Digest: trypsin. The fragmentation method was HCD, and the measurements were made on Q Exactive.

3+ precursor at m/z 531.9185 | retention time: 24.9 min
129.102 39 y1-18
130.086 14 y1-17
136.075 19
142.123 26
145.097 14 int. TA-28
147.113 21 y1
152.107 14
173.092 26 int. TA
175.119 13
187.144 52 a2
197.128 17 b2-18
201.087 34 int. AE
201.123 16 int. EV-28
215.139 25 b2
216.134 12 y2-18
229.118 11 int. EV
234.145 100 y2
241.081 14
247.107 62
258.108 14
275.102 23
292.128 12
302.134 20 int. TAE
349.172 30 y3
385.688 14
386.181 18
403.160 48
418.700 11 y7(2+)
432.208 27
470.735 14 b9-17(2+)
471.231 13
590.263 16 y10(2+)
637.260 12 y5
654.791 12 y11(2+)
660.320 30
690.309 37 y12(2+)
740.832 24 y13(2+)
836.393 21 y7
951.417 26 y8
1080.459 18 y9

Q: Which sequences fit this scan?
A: LTAEVEN[Deamidated]AKC[Carbamidomethyl]QN[Deamidated]SK
Est. probability: 0.98

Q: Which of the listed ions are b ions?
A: b2.

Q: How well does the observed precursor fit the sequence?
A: The m/z calculates to 531.9190, so the error is -1.0 ppm.

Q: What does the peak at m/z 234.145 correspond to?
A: m/z 234.145 is labelled y2, which refers to the last 2 residues (SK), charge 1+.